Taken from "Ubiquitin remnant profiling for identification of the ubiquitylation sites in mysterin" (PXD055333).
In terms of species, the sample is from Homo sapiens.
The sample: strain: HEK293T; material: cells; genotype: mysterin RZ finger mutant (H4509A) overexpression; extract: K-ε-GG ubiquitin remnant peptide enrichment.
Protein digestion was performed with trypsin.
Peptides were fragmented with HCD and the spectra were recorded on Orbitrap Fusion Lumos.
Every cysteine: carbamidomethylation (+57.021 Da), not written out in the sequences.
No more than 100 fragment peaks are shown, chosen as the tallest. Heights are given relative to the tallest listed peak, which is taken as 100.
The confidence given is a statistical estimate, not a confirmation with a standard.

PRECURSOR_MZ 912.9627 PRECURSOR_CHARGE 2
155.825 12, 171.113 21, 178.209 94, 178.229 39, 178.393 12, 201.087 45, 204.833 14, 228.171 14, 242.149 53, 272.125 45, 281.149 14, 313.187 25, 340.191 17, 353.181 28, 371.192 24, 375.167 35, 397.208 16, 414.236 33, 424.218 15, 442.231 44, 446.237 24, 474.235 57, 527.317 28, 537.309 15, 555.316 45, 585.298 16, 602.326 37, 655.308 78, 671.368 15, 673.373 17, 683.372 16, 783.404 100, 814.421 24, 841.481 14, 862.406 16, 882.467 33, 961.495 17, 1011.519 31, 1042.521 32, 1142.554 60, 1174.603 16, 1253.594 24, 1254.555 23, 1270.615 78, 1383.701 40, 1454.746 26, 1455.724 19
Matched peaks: y2+ +VY at 281.15, y5+ +PYN at 655.31, y6+ +K at 783.40, y7+ +V at 882.47, y8+ +E at 1011.52, y9+ +M at 1142.55, y10+ +Q at 1270.62, y11+ +L at 1383.70, y12+ +A at 1454.75, b2+ +GL at 171.11, b3+ +A at 242.15, b4+ +E at 371.19, b5+ +A at 442.23, b6+ +L at 555.32, b7+ +Q at 683.37, b8+ +M at 814.42, b10+ +EV at 1042.52, y10-NH3+ at 1253.59, b4-H2O+ at 353.18, b5-H2O+ at 424.22, b6-H2O+ at 537.31, a5+ at 414.24, a6+ at 527.32, internal-AE at 201.09, internal-VK at 228.17, internal-AEA at 272.13, internal-ALQ at 313.19, internal-PYN at 375.17, internal-PYNV at 474.24
Peptide: GLAEALQMEVKPYNVY (confident, 99%)
Modifications: none | Molecular formula: C83H129N19O25S | Precursor mass error: -1.1 ppm | Intensity explained: 72% | Bond coverage: 11 of 15 | Source protein: 3-ketodihydrosphingosine reductase (KDSR, Q06136) | Order not shown by the fragments: G1-L2, P12-N14, V15-Y16